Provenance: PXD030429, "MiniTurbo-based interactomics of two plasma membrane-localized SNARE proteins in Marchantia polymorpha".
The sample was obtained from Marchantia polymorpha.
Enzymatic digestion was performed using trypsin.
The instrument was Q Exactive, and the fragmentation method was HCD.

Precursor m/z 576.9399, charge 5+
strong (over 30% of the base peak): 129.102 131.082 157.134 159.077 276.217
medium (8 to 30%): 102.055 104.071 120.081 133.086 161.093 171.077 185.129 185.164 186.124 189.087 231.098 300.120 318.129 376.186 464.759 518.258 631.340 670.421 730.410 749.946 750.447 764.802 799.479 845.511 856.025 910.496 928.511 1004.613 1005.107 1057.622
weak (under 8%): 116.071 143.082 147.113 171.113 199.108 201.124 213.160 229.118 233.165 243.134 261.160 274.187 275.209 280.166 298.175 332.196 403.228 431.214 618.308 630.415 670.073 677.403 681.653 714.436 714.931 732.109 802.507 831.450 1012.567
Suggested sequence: SASTEIVGKPTVLVAEKLGEAGLELLKK
Confidence in the match: fairly confident
Chemical formula: C129H226N32O41 | Precursor mass error: +1.7 ppm | Share of listed intensity explained: 49% | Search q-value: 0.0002 | Protein match: D-3-phosphoglycerate dehydrogenase (AXG93_1333s1150, A0A176WQX5) | Species: Marchantia polymorpha
Peaks accounted for: imm E at 102.055; y1-H2O at 129.102; a2 at 131.082; y1 at 147.113; b2 at 159.077; y2 at 275.209; internal PTV-H2O at 280.166; internal PTV at 298.175; internal STE-H2O at 300.120; internal STE at 318.129; internal STEI at 431.214; y5 at 630.415; y19+++ at 670.073; y13++ at 714.436; y13++ 13C at 714.931; y14++ at 749.946; y14++ 13C at 750.447; y22+++ at 764.802; y15++ at 799.479; y23+++ at 802.507; y24+++ at 845.511; y16++ at 856.025; y19++ at 1004.613; y19++ 13C at 1005.107; y10 at 1057.622